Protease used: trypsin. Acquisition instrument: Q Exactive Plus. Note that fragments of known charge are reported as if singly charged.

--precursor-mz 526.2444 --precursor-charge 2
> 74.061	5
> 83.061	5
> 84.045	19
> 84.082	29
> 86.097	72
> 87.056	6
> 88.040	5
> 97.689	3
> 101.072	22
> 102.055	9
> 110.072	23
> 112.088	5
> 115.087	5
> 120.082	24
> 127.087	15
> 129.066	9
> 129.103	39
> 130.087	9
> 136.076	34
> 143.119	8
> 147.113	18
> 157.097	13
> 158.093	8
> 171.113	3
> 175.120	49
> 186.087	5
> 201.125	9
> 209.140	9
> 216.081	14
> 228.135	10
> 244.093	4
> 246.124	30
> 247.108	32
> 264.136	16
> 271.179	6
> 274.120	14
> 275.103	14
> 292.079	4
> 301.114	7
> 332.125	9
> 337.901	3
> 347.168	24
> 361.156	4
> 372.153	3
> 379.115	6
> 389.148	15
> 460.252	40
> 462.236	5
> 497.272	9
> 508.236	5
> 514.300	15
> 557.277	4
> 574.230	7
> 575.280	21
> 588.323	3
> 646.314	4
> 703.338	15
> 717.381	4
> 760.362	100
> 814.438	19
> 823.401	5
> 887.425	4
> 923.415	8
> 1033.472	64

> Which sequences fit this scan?
QYGGADLGDR [0.99]

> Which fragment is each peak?
y(8) 760.362, imm(L/I) 86.097, y(1) 175.120, y(4) 460.252, imm(Y) 136.076, y(3) 347.168, a(1) 101.072, y(5) 575.280, imm(Q-NH3) 84.045, a(2) 264.136, y(7) 703.338, b(4)-NH3 389.148, b(2)-H2O 274.120, b(2)-NH3 275.103, int(GA) 129.066, b(3)-NH3 332.125, y(9) 923.415, int(LG-CO) 143.119, y(1)-NH3 158.093, b(6)-H2O 574.230, int(GGAD) 301.114, imm(R-NH3) 112.088, imm(D) 88.040, int(GGA) 186.087, y(6) 646.314, int(GAD) 244.093, int(LG) 171.113